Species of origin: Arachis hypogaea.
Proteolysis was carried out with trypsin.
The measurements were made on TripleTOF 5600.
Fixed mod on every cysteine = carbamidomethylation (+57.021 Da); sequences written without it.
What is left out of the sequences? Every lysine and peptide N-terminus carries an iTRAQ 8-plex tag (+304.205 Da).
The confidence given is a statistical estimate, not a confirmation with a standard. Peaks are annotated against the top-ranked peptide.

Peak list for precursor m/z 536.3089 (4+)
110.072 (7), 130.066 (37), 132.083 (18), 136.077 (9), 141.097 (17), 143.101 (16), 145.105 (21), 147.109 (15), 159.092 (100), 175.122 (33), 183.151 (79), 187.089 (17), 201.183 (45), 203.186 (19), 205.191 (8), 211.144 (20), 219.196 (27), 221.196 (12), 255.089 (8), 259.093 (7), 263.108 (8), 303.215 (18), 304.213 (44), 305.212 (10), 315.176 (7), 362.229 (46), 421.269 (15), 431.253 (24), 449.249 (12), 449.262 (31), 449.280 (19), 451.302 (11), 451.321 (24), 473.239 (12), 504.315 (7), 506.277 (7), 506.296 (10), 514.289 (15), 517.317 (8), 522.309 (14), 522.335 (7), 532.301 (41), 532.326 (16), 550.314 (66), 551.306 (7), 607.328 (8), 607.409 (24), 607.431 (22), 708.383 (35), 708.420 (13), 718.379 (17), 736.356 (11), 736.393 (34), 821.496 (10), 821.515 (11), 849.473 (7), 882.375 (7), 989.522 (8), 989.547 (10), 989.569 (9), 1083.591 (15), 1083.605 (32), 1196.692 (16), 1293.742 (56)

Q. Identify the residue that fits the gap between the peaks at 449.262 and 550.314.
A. The gap amounts to 101.052; the matching residue is threonine (T) at residue mass 101.048.

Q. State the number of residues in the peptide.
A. The peptide is 13 residues long.

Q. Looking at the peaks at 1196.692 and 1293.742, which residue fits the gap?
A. The residue mass of proline (P) is 97.053, which matches the gap of 97.050.

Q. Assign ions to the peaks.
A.
* 175.122 = y1
* 607.409 = y2
* 304.213 = y2 2+
* 821.515 = y4
* 1083.605 = y6
* 1196.692 = y7
* 1293.742 = y8
* 362.229 = b1
* 449.262 = b2
* 550.314 = b3
* 736.393 = b4
* 849.473 = b5
* 431.253 = b2-H2O
* 532.301 = b3-H2O
* 718.379 = b4-H2O
* 421.269 = a2
* 522.309 = a3
* 211.144 = internal-IP
* 473.239 = internal-PIFD
* 159.092 = imm. W
* 305.212 = tag ion

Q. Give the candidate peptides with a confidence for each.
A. GSTWIPIFDVDKR, probability 99%

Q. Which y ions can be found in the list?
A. y1, y2, y4, y6, y7 and y8.

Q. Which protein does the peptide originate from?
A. Rhodanese domain-containing protein (Ahy_B03g068700, A0A445AAJ8), residues 121 to 133 (shared; other genes: 1).

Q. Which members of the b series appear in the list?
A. b1, b2, b3, b4 and b5.